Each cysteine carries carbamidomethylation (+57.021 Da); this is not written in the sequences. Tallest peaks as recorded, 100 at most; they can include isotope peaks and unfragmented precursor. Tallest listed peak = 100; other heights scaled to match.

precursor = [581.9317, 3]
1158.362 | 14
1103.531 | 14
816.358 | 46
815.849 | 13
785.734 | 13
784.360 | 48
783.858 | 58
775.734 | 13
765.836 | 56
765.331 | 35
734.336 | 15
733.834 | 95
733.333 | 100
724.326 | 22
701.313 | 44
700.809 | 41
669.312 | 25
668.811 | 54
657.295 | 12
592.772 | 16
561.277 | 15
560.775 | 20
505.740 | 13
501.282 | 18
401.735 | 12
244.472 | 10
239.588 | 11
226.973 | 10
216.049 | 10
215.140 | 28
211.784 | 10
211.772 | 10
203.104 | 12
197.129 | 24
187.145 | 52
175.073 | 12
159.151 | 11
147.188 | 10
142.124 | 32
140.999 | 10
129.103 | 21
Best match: ITESESSSSRDVSGM[Oxidation]R
Chance of being right: 90%
Mods: oxidation on M15
Calculated monoisotopic mass: 1742.7741 Da
Intensity explained: 72%
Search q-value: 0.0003
Source protein: Lamin A (LMNA, A0A671W445)
Protein positions: 56-71
Species: Sparus aurata
Fragment assignments:
187.15 a2
197.13 b2-18
215.14 b2
501.28 y5-64
505.74 y9^2
560.78 y11-64^2
561.28 y11-64^2+i
592.77 y11^2
657.30 y12^2
668.81 y13-64^2
669.31 y13-64^2+i
700.81 y13^2
701.31 y13^2+i
733.33 y14-64^2
733.83 y14-64^2+i
734.34 y14-64^2+2i
765.33 y14^2
765.84 y14^2+i
783.86 y15-64^2
784.36 y15-64^2+i
815.85 y15^2

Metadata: The sample derives from Sparus aurata. Conditions of this sample: material: skin mucus; treatment: hypoxia. Enzymatic digestion was performed using trypsin. Which instrument? Q Exactive.